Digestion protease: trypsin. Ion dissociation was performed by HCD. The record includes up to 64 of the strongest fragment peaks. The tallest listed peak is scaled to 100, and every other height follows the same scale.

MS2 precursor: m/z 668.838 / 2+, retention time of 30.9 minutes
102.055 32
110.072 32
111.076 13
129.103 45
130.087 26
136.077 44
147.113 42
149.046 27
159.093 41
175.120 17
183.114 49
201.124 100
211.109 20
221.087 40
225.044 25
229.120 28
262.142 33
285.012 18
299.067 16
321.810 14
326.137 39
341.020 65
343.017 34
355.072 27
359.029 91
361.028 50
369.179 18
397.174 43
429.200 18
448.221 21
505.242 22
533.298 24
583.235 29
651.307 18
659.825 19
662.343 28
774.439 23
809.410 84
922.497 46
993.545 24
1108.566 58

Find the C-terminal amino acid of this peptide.
K = lysine.

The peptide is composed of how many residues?
Number of residues: 11.

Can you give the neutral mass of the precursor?
With 1.00728 as the proton mass, (m/z − 1.00728) × 2 = 1335.661 Da.

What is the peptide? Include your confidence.
EVDALFEEEKK
Confidence in the match: 0.99

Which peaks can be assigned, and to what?
- 102.06: a1
- 129.10: y1-H2O
- 130.09: y1-NH3
- 147.11: y1
- 201.12: a2
- 211.11: b2-H2O
- 229.12: b2
- 326.14: b3-H2O
- 397.17: b4-H2O
- 533.30: y4
- 662.34: y5
- 809.41: y6
- 922.50: y7
- 1108.57: y9

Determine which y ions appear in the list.
y1, y4, y5, y6, y7 and y9.